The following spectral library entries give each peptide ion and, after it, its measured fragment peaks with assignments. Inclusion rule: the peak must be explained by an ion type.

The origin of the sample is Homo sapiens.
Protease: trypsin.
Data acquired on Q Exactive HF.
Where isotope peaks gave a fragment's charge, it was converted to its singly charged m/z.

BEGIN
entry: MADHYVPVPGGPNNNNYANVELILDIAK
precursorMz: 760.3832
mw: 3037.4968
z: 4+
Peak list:
717.3014 / 100 <b(6)>, 618.2331 / 55 <b(5)>, 814.3546 / 33 <b(7)>, 913.4215 / 26 <b(8)>, 785.5115 / 25 <y(7)>
559.3489 / 23 <y(5)>, 672.4285 / 22 <y(6)>, 590.2390 / 19 <a(5)>, 342.2021 / 18 <VEL internal>, 446.2602 / 17 <y(4)>
455.1720 / 16 <b(4)>, 914.5568 / 14 <y(8)>, 689.3087 / 13 <a(6)>, 218.1497 / 13 <y(2)>, 331.2333 / 12 <y(3)>
1198.7036 / 11 <y(11)>, 212.1031 / 10 <PN internal>, 537.2430 / 9 <PGGPNN internal>, 1127.6735 / 8 <y(10)>, 229.1186 / 8 <VE internal>
427.1771 / 8 <a(4)>, 455.2847 / 8 <VELI internal>, 227.1748 / 8 <LI internal>, 199.1802 / 7 <LI-CO internal>, 423.2014 / 7 <PGGPN internal>
885.4280 / 7 <a(8)>, 1124.5110 / 7 <b(11)>, 147.1125 / 6 <y(1)>, 1013.6295 / 6 <y(9)>, 201.1231 / 6 <y(2)-NH3>
186.1234 / 6 <NV-CO internal>, 554.2350 / 5 <PNNNN internal>, 169.1330 / 5 <VP-CO internal>, 786.3577 / 5 <a(7)>, 343.1616 / 5 <NVE internal>
243.1337 / 4 <EL internal>, 186.0869 / 4 <AN internal>, 155.0809 / 4 <PG internal>, 356.2189 / 4 <ELI internal>, 214.1183 / 4 <NV internal>
699.2892 / 4 <b(6)-H2O>, 301.1296 / 3 <HY internal>, 326.1434 / 3 <PNN internal>, 515.2234 / 3 <DHYV internal>, 456.2460 / 3 <NVEL internal>
215.1395 / 3 <EL-CO internal>, 896.5454 / 3 <y(8)-H2O>, 197.1284 / 3 <VP internal>, 338.2064 / 3 <ELI-H2O internal>, 200.1391 / 3 <y(2)-H2O>
413.2387 / 3 <LDIA internal>, 487.1929 / 3 <ADHY internal>, 400.1975 / 3 <HYV internal>, 253.0926 / 3 <DH internal>, 229.0930 / 2 <NN internal>
600.2201 / 2 <b(5)-H2O>, 273.1347 / 2 <HY-CO internal>, 324.1312 / 2 <ADH internal>
END
Estimated probability: 0.99

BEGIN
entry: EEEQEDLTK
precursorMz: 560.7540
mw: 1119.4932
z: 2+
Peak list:
248.1605 / 100 <y(2)>, 241.0816 / 86 <b(2)-H2O>, 147.1131 / 79 <y(1)>, 605.3171 / 58 <y(5)>, 231.0981 / 48 <a(2)>
476.2696 / 45 <y(4)>, 240.0993 / 41 <EQ-H2O internal>, 230.1502 / 34 <y(2)-H2O>, 361.2453 / 34 <y(3)>, 862.4114 / 33 <y(7)>
733.3633 / 28 <y(6)>, 498.1779 / 26 <b(4)-H2O>, 259.0945 / 24 <b(2)>, 258.1075 / 21 <EQ internal>
END
Estimated probability: 0.99

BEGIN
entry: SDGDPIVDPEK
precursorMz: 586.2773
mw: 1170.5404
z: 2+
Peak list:
373.2083 / 100 <y(3)>, 203.0663 / 46 <b(2)>, 797.4397 / 41 <y(7)>, 425.2403 / 24 <DPIV internal>, 175.0719 / 24 <a(2)>
488.2361 / 23 <y(4)>, 147.1132 / 20 <y(1)>, 260.0882 / 17 <b(3)>, 328.1868 / 15 <IVD internal>, 276.1559 / 13 <y(2)>
700.3840 / 9 <y(6)>, 258.1451 / 7 <y(2)-H2O>, 355.1981 / 7 <y(3)-H2O>, 242.0771 / 6 <b(3)-H2O>, 288.0830 / 5 <DGD internal>
375.1158 / 4 <b(4)>, 310.2121 / 4 <PIV internal>
END
Estimated probability: 0.99

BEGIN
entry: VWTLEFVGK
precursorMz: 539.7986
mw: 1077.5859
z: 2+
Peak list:
204.1342 / 100 <y(2)>, 344.1810 / 96 <TLE internal>, 159.0916 / 94 <W immonium>, 258.1608 / 93 <a(2)>, 793.4465 / 79 <y(7)>
303.2023 / 71 <y(3)>, 450.2698 / 64 <y(4)>, 579.3132 / 48 <y(5)>, 491.2485 / 41 <TLEF internal>, 286.1552 / 40 <b(2)>
692.3957 / 38 <y(6)>, 390.2012 / 30 <LEF internal>, 147.1129 / 23 <y(1)>, 186.1236 / 17 <y(2)-H2O>, 561.3042 / 10 <y(5)-H2O>
530.2619 / 10 <WTLE internal>, 629.3326 / 8 <b(5)>, 775.4371 / 7 <y(7)-H2O>, 376.1868 / 7 <EFV internal>, 387.1997 / 6 <b(3)>
358.1748 / 6 <EFV-H2O internal>
END
Estimated probability: 0.99